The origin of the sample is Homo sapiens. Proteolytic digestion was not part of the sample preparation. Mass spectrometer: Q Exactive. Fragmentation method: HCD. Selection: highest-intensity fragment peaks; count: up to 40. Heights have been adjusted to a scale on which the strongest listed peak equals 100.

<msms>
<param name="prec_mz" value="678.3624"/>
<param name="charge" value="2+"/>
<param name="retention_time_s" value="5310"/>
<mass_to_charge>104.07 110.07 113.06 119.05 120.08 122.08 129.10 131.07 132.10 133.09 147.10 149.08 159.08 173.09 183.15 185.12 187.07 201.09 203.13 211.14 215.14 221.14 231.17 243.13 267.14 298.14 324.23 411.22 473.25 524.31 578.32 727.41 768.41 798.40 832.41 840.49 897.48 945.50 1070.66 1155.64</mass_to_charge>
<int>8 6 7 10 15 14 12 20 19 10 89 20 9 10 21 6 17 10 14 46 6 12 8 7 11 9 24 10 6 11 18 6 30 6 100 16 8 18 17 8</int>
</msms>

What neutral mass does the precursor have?
Mass (neutral) 1354.710 Da, computed as (m/z − 1.00728) × 2.

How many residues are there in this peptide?
Peptide length = 11 residues.

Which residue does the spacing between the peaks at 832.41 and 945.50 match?
The residue mass of leucine or isoleucine (L/I) is 113.08, which matches the gap of 113.09.

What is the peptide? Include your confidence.
AEPLLPWNRM(+15.99)L
Posterior probability: 95%

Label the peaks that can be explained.
y1 = 132.10; a2 = 173.09; b2 = 201.09; y2-CH4SO = 215.14; b3 = 298.14; int. PLL = 324.23; b4 = 411.22; y7++ = 473.25; b5 = 524.31; y9++ = 578.32; y6-CH4SO = 768.41; y6 = 832.41; y7 = 945.50; y9 = 1155.64

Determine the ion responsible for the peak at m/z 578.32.
The signal at m/z 578.32 is annotated y9++: the last 9 residues (PLLPWNRML), charge 2+.

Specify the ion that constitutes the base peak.
The peak at m/z 832.41 comes from y6, that is, the last 6 residues (PWNRML), charge 1+.